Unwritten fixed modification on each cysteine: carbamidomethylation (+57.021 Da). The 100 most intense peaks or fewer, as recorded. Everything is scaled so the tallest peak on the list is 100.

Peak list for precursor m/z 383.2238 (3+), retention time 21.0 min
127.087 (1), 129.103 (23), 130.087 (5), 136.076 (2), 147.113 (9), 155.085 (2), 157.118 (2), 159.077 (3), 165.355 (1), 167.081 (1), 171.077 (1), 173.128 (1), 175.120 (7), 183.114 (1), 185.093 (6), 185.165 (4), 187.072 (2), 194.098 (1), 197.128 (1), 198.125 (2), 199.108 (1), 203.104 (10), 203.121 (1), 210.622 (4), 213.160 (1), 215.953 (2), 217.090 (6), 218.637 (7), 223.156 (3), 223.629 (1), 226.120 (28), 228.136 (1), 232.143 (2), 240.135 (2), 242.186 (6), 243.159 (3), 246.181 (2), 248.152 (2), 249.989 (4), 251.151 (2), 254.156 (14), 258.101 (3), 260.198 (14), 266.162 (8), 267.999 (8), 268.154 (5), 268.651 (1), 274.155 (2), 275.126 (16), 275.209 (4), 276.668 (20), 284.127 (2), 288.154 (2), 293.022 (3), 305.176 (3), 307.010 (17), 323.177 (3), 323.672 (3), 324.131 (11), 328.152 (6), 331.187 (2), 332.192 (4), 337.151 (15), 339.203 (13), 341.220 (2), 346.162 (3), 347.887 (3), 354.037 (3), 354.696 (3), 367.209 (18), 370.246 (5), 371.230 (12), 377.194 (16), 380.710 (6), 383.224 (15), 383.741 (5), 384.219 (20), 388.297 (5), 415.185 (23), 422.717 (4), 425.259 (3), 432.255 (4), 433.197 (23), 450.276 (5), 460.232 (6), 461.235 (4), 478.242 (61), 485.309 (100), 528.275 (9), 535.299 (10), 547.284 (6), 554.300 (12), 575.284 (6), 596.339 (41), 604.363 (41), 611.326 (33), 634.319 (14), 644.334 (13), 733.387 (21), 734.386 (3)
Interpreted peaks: y1-H2O 129.103; y1-NH3 130.087; y1 147.113; b4-H2O 2+ 223.629; y2-H2O 242.186; y4 2+ 243.159; b2-H2O 248.152; y2 260.198; b2 266.162; b5 2+ 268.154; b6-H2O 2+ 323.177; b6-NH3 2+ 323.672; int PQL 339.203; b3 367.209; y3-H2O 370.246; y3-NH3 371.230; b7 2+ 380.710; precursor 3+ 383.224; y4 485.309; b5 535.299; y5-NH3 596.339
Assignment: HKTPAQPQLK (prob. 0.99)
PTMs: none
Chemical formula: C51H86N16O14
Matched intensity: 34%
Cleavages seen: 7 of 9
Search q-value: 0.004
Taxon: Homo sapiens
Residues whose order the peaks leave open: H1-K2, P4-A5

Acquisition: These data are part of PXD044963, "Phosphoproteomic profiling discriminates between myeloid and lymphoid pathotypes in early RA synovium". Biological source: Homo sapiens. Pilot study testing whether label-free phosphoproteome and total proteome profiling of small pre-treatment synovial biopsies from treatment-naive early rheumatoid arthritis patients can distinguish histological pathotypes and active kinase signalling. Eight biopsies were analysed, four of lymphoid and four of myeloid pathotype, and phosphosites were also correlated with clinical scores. Recorded for this sample: material: synovial tissue biopsy; clinical group: rheumatoid arthritis, myeloid pathotype; treatment: none (treatment-naive); extract: total proteome. The peptides result from digestion with trypsin. Measured on Q Exactive.